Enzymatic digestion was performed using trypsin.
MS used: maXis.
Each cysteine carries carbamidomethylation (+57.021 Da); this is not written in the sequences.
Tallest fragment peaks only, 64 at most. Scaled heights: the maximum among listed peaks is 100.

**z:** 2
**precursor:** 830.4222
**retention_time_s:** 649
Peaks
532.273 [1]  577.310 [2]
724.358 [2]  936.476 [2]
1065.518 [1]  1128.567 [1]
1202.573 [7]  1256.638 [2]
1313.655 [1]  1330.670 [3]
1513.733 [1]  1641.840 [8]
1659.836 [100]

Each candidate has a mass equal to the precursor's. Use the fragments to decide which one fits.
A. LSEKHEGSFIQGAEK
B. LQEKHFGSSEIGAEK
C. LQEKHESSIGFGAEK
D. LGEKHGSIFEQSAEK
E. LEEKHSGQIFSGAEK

A (LSEKHEGSFIQGAEK). Looking at matched b and y ions, we get 10 for A, 3 for B, 3 for C, 2 for D and 5 for E.

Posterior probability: 0.99
Fragment ions:
532.273: y5
936.476: y9
1065.518: y10
1202.573: y11
1330.670: y12
724.358: b6
1128.567: b10
1256.638: b11
1313.655: b12
1513.733: b14
577.310: b5-H2O
1659.836: p